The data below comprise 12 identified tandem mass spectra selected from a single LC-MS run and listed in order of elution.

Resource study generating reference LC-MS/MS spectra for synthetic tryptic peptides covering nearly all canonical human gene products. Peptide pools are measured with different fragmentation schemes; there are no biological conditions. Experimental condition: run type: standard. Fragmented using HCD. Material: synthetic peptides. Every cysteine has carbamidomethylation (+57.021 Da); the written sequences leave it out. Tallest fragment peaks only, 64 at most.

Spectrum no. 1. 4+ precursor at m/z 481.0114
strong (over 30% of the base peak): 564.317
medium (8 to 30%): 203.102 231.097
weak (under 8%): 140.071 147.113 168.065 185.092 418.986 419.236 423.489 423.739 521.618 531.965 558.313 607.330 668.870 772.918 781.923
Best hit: TEPTRPPPSQSSRPQKK
Confidence: good, 90%
Precursor error: -0.6 ppm | Share of listed intensity explained: 88% | Bonds covered: 5 of 16 | Precursor neutral mass: 1920.016 Da | Order not shown by the fragments: T4-R5, P6-K16
Peaks accounted for:
* 147.113 = y1
* 185.092 = internal-PS
* 203.102 = a2
* 231.097 = b2
* 423.489 = y15 4+
* 423.739 = y15 4+ isotope
* 531.965 = y14 3+
* 564.317 = y15 3+
* 607.330 = y16 3+
* 668.870 = y12 2+

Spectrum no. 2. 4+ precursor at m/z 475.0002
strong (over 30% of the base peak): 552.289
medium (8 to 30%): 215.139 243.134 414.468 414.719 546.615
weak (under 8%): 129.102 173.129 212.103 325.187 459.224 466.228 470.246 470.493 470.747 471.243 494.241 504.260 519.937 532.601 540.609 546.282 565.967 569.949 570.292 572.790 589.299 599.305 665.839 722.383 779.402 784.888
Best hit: LEPNLSVHSQKSTQNSK
Confidence: good, 90%
Precursor error: +0.8 ppm | Share of listed intensity explained: 82% | Bonds covered: 6 of 16 | Precursor neutral mass: 1895.972 Da | Order not shown by the fragments: L1-E2, S6-V7, S9-K17
Peaks accounted for:
* 129.102 = y1-H2O
* 212.103 = internal-PN
* 215.139 = a2
* 243.134 = b2
* 325.187 = internal-PNL
* 414.468 = y15 4+
* 414.719 = y15 4+ isotope
* 459.224 = y4-NH3
* 470.493 = p-H2O 4+
* 470.747 = p-NH3 4+
* 504.260 = y9 2+
* 519.937 = y14 3+
* 552.289 = y15 3+
* 572.790 = y10 2+
* 665.839 = y12 2+
* 722.383 = y13 2+
* 779.402 = y14 2+

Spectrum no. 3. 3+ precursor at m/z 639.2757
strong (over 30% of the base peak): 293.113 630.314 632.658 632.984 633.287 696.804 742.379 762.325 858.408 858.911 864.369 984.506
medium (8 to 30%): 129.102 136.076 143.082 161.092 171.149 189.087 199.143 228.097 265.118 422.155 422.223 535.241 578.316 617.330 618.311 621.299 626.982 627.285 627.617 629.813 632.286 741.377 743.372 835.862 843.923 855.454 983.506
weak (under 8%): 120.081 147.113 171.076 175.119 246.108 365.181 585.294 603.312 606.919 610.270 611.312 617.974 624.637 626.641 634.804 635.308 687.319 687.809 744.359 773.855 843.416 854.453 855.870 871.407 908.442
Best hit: STGFMEFDDNEGKHSSK
Confidence: good, 90%
Precursor error: -0.1 ppm | Share of listed intensity explained: 27% | Bonds covered: 7 of 16 | Precursor neutral mass: 1914.805 Da | Order not shown by the fragments: S1-T2, F7-H14
Peaks accounted for:
* 120.081 = F immonium
* 129.102 = y1-H2O
* 147.113 = y1
* 161.092 = y3 2+
* 171.076 = b2-H2O
* 189.087 = b2
* 228.097 = b3-H2O
* 246.108 = b3
* 632.286 = y11 2+
* 696.804 = y12 2+
* 762.325 = y13 2+
* 835.862 = y14 2+
* 864.369 = y15 2+

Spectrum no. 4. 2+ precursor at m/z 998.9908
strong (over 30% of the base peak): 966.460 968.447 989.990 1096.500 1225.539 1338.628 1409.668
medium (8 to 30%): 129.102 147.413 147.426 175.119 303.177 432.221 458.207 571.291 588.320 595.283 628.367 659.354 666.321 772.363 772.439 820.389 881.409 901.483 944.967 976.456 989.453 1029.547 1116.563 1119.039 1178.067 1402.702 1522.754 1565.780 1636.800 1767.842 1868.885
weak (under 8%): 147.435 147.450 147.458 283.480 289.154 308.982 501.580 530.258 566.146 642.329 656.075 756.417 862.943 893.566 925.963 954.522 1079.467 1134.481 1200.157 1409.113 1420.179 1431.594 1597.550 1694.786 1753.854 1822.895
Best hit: KTMNLAIEQSSQAYEQR
Confidence: firm, 99%
Precursor error: -0.7 ppm | Share of listed intensity explained: 70% | Bonds covered: 15 of 16 | Precursor neutral mass: 1995.967 Da | Order not shown by the fragments: S11-Q12
Peaks accounted for:
* 175.119 = y1
* 303.177 = y2
* 432.221 = y3
* 458.207 = b4-NH3
* 571.291 = b5-NH3
* 588.320 = b5
* 595.283 = y4
* 642.329 = b6-NH3
* 659.354 = b6
* 666.321 = y5
* 772.439 = b7
* 881.409 = y7
* 901.483 = b8
* 968.447 = y8
* 989.990 = p-H2O 2+
* 1029.547 = b9
* 1079.467 = y9-NH3
* 1096.500 = y9
* 1116.563 = b10
* 1225.539 = y10
* 1338.628 = y11
* 1402.702 = b13
* 1409.668 = y12
* 1522.754 = y13
* 1565.780 = b14
* 1636.800 = y14
* 1694.786 = b15
* 1767.842 = y15
* 1868.885 = y16

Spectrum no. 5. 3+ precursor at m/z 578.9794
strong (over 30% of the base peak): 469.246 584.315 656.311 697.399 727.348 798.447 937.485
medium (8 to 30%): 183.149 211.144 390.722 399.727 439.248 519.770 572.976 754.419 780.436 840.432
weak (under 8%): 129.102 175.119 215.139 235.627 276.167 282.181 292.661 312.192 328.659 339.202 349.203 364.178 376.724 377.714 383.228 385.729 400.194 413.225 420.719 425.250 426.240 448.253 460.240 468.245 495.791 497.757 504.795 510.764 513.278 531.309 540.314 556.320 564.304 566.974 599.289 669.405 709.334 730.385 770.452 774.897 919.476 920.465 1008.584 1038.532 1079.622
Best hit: RGADLALTPLAGEGHTR
Confidence: firm, 99%
Precursor error: -0.5 ppm | Share of listed intensity explained: 96% | Bonds covered: 13 of 16 | Precursor neutral mass: 1733.916 Da | Order not shown by the fragments: R1-D4
Peaks accounted for:
* 175.119 = y1
* 183.149 = internal-PL-CO
* 211.144 = internal-PL
* 215.139 = internal-LT
* 235.627 = y4 2+
* 276.167 = y2
* 282.181 = internal-PLA
* 292.661 = b6 2+
* 312.192 = internal-LTP
* 328.659 = y6 2+
* 339.202 = internal-PLAG
* 349.203 = b7 2+
* 364.178 = y7 2+
* 383.228 = internal-ALTP
* 390.722 = b8-H2O 2+
* 399.727 = b8 2+
* 400.194 = b4
* 413.225 = y3
* 420.719 = y8 2+
* 439.248 = b9-H2O 2+
* 448.253 = b9 2+
* 460.240 = y9-H2O 2+
* 468.245 = internal-PLAGE
* 469.246 = y9 2+
* 495.791 = b10-H2O 2+
* 504.795 = b10 2+
* 510.764 = y10-H2O 2+
* 513.278 = b5
* 519.770 = y10 2+
* 531.309 = b11-H2O 2+
* 540.314 = b11 2+
* 556.320 = a6
* 572.976 = p-H2O 3+
* 584.315 = b6
* 599.289 = y5
* 656.311 = y6
* 669.405 = a7
* 697.399 = b7
* 709.334 = y7-H2O
* 727.348 = y7
* 730.385 = b15 2+
* 770.452 = a8
* 780.436 = b8-H2O
* 798.447 = b8
* 840.432 = y8
* 919.476 = y9-H2O
* 920.465 = y9-NH3
* 937.485 = y9
* 1008.584 = b10
* 1038.532 = y10
* 1079.622 = b11

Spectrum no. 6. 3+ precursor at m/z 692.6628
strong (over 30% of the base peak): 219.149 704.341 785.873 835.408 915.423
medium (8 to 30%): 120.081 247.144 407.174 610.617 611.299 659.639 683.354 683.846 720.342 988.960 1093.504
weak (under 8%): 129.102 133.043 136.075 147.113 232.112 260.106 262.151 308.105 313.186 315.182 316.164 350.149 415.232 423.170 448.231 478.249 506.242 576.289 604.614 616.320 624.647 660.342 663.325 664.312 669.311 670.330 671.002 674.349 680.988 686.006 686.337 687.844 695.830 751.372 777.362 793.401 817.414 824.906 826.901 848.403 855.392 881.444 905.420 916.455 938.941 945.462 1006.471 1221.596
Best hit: VFCVYWKSTGQGSQWSR
Confidence: firm, 99%
Precursor error: -0.8 ppm | Share of listed intensity explained: 82% | Bonds covered: 15 of 16 | Precursor neutral mass: 2074.967 Da | Order not shown by the fragments: S16-R17
Peaks accounted for:
* 120.081 = F immonium
* 133.043 = C(cam) immonium
* 136.075 = Y immonium
* 219.149 = a2
* 232.112 = internal-CV-CO
* 247.144 = b2
* 260.106 = internal-CV
* 262.151 = y2
* 308.105 = internal-FC
* 315.182 = internal-WK
* 350.149 = internal-YW
* 407.174 = b3
* 423.170 = internal-CVY
* 448.231 = y3
* 478.249 = a4
* 506.242 = b4
* 576.289 = y4
* 610.617 = y15 3+
* 611.299 = y11 2+
* 659.639 = y16 3+
* 663.325 = y5
* 669.311 = b5
* 695.830 = y12-NH3 2+
* 704.341 = y12 2+
* 720.342 = y6
* 777.362 = y13-NH3 2+
* 785.873 = y13 2+
* 826.901 = y14-NH3 2+
* 835.408 = y14 2+
* 848.403 = y7
* 855.392 = b6
* 905.420 = y8
* 915.423 = y15 2+
* 988.960 = y16 2+
* 1006.471 = y9
* 1093.504 = y10
* 1221.596 = y11

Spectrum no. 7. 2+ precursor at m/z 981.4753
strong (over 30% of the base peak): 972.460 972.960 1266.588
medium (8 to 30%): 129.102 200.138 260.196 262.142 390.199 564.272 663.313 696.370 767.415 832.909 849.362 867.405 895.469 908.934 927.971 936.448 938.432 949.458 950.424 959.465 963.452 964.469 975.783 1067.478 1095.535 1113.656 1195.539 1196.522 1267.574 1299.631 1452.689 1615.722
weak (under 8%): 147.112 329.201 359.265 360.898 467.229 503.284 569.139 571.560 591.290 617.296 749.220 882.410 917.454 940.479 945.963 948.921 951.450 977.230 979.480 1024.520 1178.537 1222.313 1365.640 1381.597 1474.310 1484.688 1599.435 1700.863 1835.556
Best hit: AKFYSVAQEAGFCLQDK
Confidence: firm, 99%
Precursor error: +0.4 ppm | Share of listed intensity explained: 54% | Bonds covered: 15 of 16 | Precursor neutral mass: 1960.936 Da | Order not shown by the fragments: G11-F12
Peaks accounted for:
* 129.102 = y1-H2O
* 147.112 = y1
* 200.138 = b2
* 262.142 = y2
* 329.201 = b3-H2O
* 390.199 = y3
* 503.284 = y4
* 663.313 = y5
* 696.370 = b6
* 767.415 = b7
* 867.405 = y7
* 895.469 = b8
* 938.432 = y8
* 945.963 = y16 2+
* 972.460 = p-H2O 2+
* 972.960 = p-NH3 2+
* 1024.520 = b9
* 1067.478 = y9
* 1095.535 = b10
* 1178.537 = y10-NH3
* 1195.539 = y10
* 1266.588 = y11
* 1299.631 = b12
* 1365.640 = y12
* 1452.689 = y13
* 1615.722 = y14

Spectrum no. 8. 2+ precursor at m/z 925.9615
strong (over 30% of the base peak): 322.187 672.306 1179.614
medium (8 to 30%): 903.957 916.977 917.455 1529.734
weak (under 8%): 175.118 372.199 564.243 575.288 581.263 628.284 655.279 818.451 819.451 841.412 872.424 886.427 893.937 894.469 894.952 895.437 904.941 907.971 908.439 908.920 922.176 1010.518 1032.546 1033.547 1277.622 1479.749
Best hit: TGGRQGDPQIFLGSDFR
Confidence: good, 90%
Precursor error: +0.7 ppm | Share of listed intensity explained: 76% | Bonds covered: 6 of 16 | Precursor neutral mass: 1849.908 Da | Order not shown by the fragments: T1-R4, Q5-D7, P8-I10, F11-L12, G13-D15
Peaks accounted for:
* 175.118 = y1
* 322.187 = y2
* 372.199 = b4
* 564.243 = y5-NH3
* 581.263 = y5
* 655.279 = b7-NH3
* 672.306 = b7
* 841.412 = y7
* 917.455 = p-NH3 2+
* 1010.518 = b10
* 1179.614 = y10
* 1277.622 = y11-NH3
* 1479.749 = y13
* 1529.734 = b15

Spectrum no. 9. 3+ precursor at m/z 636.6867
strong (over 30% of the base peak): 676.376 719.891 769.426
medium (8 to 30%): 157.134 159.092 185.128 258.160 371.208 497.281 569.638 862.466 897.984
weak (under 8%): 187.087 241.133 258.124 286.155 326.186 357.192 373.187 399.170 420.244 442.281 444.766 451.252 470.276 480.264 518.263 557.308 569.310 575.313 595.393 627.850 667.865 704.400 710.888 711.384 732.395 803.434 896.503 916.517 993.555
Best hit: IAWVSPQQELLRAPGSR
Confidence: good, 90%
Precursor error: +0.3 ppm | Share of listed intensity explained: 84% | Bonds covered: 6 of 16 | Precursor neutral mass: 1907.038 Da | Order not shown by the fragments: Q7-R17
Peaks accounted for:
* 157.134 = a2
* 159.092 = W immonium
* 185.128 = b2
* 258.124 = internal-AW
* 258.160 = internal-WV-CO
* 286.155 = internal-WV
* 357.192 = internal-AWV
* 371.208 = b3
* 373.187 = internal-WVS
* 442.281 = a4
* 470.276 = b4
* 557.308 = b5
* 575.313 = y15 3+
* 627.850 = y11 2+
* 667.865 = y12-NH3 2+
* 676.376 = y12 2+
* 710.888 = y13-H2O 2+
* 711.384 = y13-NH3 2+
* 719.891 = y13 2+
* 769.426 = y14 2+
* 862.466 = y15 2+
* 897.984 = y16 2+

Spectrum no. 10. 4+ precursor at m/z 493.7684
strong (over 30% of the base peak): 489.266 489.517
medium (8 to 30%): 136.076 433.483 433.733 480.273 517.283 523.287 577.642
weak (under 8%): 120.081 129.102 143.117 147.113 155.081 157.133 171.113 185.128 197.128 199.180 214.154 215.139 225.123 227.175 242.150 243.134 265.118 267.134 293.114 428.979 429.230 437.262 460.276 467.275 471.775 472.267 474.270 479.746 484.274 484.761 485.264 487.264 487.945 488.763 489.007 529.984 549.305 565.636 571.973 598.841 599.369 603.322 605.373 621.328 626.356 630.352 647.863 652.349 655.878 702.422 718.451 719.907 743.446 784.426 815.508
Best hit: QLYEELVHAGFPKLAEK
Confidence: firm, 99%
Precursor error: -1.0 ppm | Share of listed intensity explained: 73% | Bonds covered: 8 of 16 | Precursor neutral mass: 1971.044 Da | Order not shown by the fragments: Q1-L2, H8-K13, L14-E16
Peaks accounted for:
* 120.081 = F immonium
* 129.102 = y1-H2O
* 136.076 = Y immonium
* 147.113 = y1
* 157.133 = internal-LA-CO
* 185.128 = internal-LA
* 214.154 = a2
* 215.139 = internal-EL-CO
* 225.123 = b2-NH3
* 242.150 = b2
* 243.134 = internal-EL
* 265.118 = internal-YE-CO
* 293.114 = internal-YE
* 433.483 = y15 4+
* 433.733 = y15 4+ isotope
* 437.262 = y12 3+
* 460.276 = y4
* 471.775 = y9-H2O 2+
* 472.267 = y9-NH3 2+
* 480.273 = y13 3+
* 489.266 = p-H2O 4+
* 489.517 = p-NH3 4+
* 523.287 = y14 3+
* 549.305 = y10 2+
* 577.642 = y15 3+
* 598.841 = y11 2+
* 719.907 = y13 2+
* 784.426 = y14 2+

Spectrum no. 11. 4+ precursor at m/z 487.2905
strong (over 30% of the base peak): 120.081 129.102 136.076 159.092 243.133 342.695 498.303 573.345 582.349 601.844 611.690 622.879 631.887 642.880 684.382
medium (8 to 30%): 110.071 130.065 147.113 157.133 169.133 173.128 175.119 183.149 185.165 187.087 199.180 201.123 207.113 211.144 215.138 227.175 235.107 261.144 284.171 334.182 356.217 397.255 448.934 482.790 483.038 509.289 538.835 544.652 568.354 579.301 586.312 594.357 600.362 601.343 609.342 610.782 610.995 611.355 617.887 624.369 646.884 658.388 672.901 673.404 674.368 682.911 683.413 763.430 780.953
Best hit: LGKLLLHGPFSVWTIHK
Confidence: firm, 99%
Precursor error: +1.4 ppm | Share of listed intensity explained: 56% | Bonds covered: 9 of 16 | Precursor neutral mass: 1945.133 Da | Order not shown by the fragments: G2-H7, G8-F10
Peaks accounted for:
* 110.071 = H immonium
* 120.081 = F immonium
* 129.102 = y1-H2O
* 147.113 = y1
* 159.092 = W immonium
* 199.180 = internal-LL-CO
* 207.113 = internal-FS-CO
* 215.138 = internal-TI
* 227.175 = internal-LL
* 235.107 = internal-FS
* 284.171 = y2
* 334.182 = y5-NH3 2+
* 342.695 = y5 2+
* 397.255 = y3
* 482.790 = p-H2O 4+
* 483.038 = p-NH3 4+
* 498.303 = y4
* 538.835 = b10 2+
* 573.345 = b11-H2O 2+
* 582.349 = b11 2+
* 586.312 = y10 2+
* 611.690 = y16 3+
* 622.879 = b12-H2O 2+
* 631.887 = b12 2+
* 684.382 = y5

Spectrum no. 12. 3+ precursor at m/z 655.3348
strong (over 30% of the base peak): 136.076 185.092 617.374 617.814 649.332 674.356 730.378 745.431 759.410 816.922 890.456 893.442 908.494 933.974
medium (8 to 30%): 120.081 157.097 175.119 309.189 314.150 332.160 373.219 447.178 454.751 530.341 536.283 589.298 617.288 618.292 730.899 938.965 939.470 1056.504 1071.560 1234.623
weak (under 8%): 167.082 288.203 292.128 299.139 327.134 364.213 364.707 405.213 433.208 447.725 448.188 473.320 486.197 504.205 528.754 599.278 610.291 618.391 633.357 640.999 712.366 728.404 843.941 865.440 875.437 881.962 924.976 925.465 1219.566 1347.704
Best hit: PSFDGILYYYQSGGKIR
Confidence: firm, 99%
Precursor error: -0.7 ppm | Share of listed intensity explained: 90% | Bonds covered: 15 of 16 | Precursor neutral mass: 1962.983 Da | Order not shown by the fragments: G14-K15
Peaks accounted for:
* 120.081 = F immonium
* 136.076 = Y immonium
* 157.097 = a2
* 167.082 = b2-H2O
* 175.119 = y1
* 185.092 = b2
* 288.203 = y2
* 292.128 = internal-YQ
* 299.139 = internal-YY-CO
* 309.189 = y6 2+
* 314.150 = b3-H2O
* 327.134 = internal-YY
* 332.160 = b3
* 364.213 = y7-H2O 2+
* 364.707 = y7-NH3 2+
* 373.219 = y7 2+
* 433.208 = internal-FDGI
* 454.751 = y8 2+
* 473.320 = y4
* 486.197 = b5-H2O
* 504.205 = b5
* 530.341 = y5
* 536.283 = y9 2+
* 589.298 = a6
* 599.278 = b6-H2O
* 617.288 = b6
* 617.374 = y6
* 617.814 = y10 2+
* 649.332 = p-H2O 3+
* 674.356 = y11 2+
* 712.366 = b7-H2O
* 728.404 = y7-NH3
* 730.378 = b7
* 730.899 = y12 2+
* 745.431 = y7
* 759.410 = y13 2+
* 816.922 = y14 2+
* 865.440 = a8
* 875.437 = b8-H2O
* 890.456 = y15 2+
* 893.442 = b8
* 908.494 = y8
* 925.465 = y16-NH3 2+
* 933.974 = y16 2+
* 1056.504 = b9
* 1071.560 = y9
* 1219.566 = b10
* 1234.623 = y10
* 1347.704 = y11